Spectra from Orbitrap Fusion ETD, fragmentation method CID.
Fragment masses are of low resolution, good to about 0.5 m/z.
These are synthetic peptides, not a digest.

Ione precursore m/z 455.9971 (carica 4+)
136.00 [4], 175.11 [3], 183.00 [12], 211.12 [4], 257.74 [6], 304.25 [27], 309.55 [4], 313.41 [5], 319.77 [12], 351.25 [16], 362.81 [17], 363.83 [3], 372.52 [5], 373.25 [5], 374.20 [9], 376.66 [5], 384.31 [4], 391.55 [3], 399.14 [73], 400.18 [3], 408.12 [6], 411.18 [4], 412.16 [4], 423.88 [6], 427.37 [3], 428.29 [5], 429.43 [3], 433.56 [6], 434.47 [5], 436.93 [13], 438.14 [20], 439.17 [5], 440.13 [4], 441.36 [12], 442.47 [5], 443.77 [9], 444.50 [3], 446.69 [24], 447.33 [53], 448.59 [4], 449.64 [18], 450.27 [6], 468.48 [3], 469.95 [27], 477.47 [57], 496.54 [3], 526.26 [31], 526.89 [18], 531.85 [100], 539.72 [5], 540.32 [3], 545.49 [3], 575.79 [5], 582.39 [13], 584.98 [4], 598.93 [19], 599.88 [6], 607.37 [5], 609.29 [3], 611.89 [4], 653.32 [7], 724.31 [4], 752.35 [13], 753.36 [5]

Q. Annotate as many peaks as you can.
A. 136.00: Y immonium | 175.11: y1 | 211.12: b2-H2O | 304.25: y5^2 | 351.25: y9^3 | 373.25: y3 | 374.20: b3-H2O | 438.14: b12^3 | 441.36: y7^2 | 469.95: y8^2 | 477.47: y13^3 | 526.26: y9^2 | 531.85: y14^3 | 582.39: b5-H2O | 598.93: b11-H2O^2 | 607.37: y5 | 653.32: b6-H2O | 752.35: b7-H2O | 753.36: b7-H2O 13C

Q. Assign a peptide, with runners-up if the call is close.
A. EVYAHAVLGHHPHVVR (prob. 0.99)

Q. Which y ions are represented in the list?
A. y1, y3, y5, y7, y8, y9, y13 and y14.

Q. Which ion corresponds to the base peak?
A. The ion y14^3 gives the peak at m/z 531.85; it corresponds to the last 14 residues (YAHAVLGHHPHVVR), charge 3+.